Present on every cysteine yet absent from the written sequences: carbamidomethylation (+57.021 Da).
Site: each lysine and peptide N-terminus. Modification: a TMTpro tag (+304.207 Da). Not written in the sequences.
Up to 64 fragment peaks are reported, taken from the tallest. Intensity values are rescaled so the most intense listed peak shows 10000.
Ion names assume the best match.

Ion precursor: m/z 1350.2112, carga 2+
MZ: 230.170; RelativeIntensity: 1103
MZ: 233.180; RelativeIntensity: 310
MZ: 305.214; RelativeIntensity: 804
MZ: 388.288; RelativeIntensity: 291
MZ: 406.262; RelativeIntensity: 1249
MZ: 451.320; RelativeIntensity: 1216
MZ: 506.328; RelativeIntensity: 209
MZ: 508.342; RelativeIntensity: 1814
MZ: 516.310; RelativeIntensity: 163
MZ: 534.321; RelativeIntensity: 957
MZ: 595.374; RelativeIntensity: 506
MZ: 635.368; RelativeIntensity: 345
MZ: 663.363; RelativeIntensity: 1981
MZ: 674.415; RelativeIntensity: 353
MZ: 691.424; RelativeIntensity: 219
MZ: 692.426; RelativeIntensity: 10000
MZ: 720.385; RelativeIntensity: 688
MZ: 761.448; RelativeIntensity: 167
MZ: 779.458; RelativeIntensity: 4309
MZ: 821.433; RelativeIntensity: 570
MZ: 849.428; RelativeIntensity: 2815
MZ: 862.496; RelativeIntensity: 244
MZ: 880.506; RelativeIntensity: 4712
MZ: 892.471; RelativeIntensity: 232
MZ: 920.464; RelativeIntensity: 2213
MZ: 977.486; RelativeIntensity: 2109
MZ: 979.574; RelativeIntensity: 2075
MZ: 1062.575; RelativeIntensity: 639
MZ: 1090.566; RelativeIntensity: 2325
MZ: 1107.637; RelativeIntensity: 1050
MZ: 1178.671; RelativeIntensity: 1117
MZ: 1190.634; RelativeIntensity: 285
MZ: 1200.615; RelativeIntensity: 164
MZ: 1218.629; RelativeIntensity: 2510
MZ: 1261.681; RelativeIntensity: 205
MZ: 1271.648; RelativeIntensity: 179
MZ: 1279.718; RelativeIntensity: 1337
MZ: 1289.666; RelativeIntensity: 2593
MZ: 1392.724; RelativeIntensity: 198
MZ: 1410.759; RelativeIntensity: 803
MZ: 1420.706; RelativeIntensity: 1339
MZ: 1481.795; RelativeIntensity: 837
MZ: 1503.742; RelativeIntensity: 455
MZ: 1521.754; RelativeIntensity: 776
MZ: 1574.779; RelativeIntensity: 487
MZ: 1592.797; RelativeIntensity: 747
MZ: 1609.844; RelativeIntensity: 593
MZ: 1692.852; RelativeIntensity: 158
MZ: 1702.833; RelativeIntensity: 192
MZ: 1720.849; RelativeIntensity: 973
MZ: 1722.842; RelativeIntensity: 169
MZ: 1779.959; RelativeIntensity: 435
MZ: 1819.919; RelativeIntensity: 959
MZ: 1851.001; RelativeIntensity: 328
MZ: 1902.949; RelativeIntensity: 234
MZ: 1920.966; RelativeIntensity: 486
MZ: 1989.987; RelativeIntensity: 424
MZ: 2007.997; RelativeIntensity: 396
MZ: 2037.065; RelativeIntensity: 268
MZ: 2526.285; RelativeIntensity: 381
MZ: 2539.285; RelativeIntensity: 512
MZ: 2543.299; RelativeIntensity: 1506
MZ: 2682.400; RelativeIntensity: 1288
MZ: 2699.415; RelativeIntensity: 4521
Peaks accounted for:
451.320,y1 +K
508.342,y2 +G
595.374,y3 +S
692.426,y4 +P
779.458,y5 +S
880.506,y6 +T
979.574,y7 +V
1107.637,y8 +Q
1178.671,y9 +A
1279.718,y10 +T
1410.759,y11 +M
1481.795,y12 +A
1609.844,y13 +Q
1779.959,y15 +GL
1851.001,y16 +A
2037.065,y18 +GE
406.262,b1 +T
534.321,b2 +Q
663.363,b3 +E
720.385,b4 +G
849.428,b5 +E
920.464,b6 +A
977.486,b7 +G
1090.566,b8 +L
1218.629,b9 +Q
1289.666,b10 +A
1420.706,b11 +M
1521.754,b12 +T
1592.797,b13 +A
1720.849,b14 +Q
1819.919,b15 +V
1920.966,b16 +T
2007.997,b17 +S
674.415,y4-H2O
761.448,y5-H2O
862.496,y6-H2O
516.310,b2-H2O
1200.615,b9-H2O
1271.648,b10-H2O
1503.742,b12-H2O
1574.779,b13-H2O
1702.833,b14-H2O
1902.949,b16-H2O
1989.987,b17-H2O
506.328,a2
635.368,a3
821.433,a5
892.471,a6
1062.575,a8
1190.634,a9
1261.681,a10
1392.724,a11
1692.852,a14
2699.415,parent
305.214,cleaved tag
Suggested sequence: TQEGEAGLQAMTAQVTSPSGK
Match probability: 99%
Modified residues: only the fixed ones | Intensity explained: 92% | Backbone bonds with an ion: 20 of 20 | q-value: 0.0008 | Source protein: Filamin-C (FLNC, A0A9F5IMK9) | Position in protein: 2243-2263 | Species: Python bivittatus | Observed mass: 2698.408 Da

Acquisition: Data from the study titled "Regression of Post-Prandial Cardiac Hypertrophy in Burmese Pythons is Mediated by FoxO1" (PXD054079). The sample is from Python bivittatus. Recorded for this sample: material: heart ventricle tissue; mixed: pooled feeding timepoints (TMT multiplex). Digestion enzyme: trypsin. Acquired on Q Exactive HF-X. Where isotope peaks gave a fragment's charge, it was converted to its singly charged m/z.